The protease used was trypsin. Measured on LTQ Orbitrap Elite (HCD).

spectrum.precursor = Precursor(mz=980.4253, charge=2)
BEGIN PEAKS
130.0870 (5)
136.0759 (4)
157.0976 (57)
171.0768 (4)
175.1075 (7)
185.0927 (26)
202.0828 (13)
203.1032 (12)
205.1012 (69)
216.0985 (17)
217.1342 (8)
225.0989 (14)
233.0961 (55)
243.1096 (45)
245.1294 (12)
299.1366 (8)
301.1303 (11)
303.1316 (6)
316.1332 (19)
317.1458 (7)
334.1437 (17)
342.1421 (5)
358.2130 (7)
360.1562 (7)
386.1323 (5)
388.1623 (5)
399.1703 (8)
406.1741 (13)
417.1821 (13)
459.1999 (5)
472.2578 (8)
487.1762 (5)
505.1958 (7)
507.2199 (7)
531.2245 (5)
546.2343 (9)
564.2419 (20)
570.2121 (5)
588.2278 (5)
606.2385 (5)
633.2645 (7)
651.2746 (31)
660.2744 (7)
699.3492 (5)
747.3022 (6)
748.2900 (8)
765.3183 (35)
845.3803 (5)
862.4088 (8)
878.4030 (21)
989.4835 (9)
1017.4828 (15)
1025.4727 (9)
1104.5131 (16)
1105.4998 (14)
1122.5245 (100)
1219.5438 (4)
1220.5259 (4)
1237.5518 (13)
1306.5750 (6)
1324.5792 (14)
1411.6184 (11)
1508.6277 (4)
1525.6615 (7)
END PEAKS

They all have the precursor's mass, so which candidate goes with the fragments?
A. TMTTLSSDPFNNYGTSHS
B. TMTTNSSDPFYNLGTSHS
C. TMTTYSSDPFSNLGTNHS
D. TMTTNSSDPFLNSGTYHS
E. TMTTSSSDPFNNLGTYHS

Choose D, TMTTNSSDPFLNSGTYHS. b and y ions matched to peaks: 6 for A, 10 for B, 4 for C, 15 for D and 7 for E.

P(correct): 0.99
Ion assignments:
- 243.1096: y2
- 406.1741: y3
- 507.2199: y4
- 564.2419: y5
- 651.2746: y6
- 765.3183: y7
- 878.4030: y8
- 1025.4727: y9
- 1122.5245: y10
- 1237.5518: y11
- 1324.5792: y12
- 1411.6184: y13
- 1525.6615: y14
- 233.0961: b2
- 334.1437: b3
- 225.0989: y2-H2O
- 388.1623: y3-H2O
- 546.2343: y5-H2O
- 633.2645: y6-H2O
- 747.3022: y7-H2O
- 748.2900: y7-NH3
- 1104.5131: y10-H2O
- 1105.4998: y10-NH3
- 1219.5438: y11-H2O
- 1220.5259: y11-NH3
- 1306.5750: y12-H2O
- 1508.6277: y14-NH3
- 316.1332: b3-H2O
- 417.1821: b4-H2O
- 531.2245: b5-H2O
- 205.1012: a2
- 175.1075: int. TT-CO
- 185.0927: int. TT-H2O
- 202.0828: int. NS
- 203.1032: int. TT
- 216.0985: int. TN
- 217.1342: int. PF-CO
- 245.1294: int. PF
- 299.1366: int. TTN-H2O
- 301.1303: int. YH
- 303.1316: int. TNS
- 317.1458: int. TTN
- 358.2130: int. PFL
- 360.1562: int. DPF
- 459.1999: int. GTYH
- 472.2578: int. PFLN
- 136.0759: imm. Y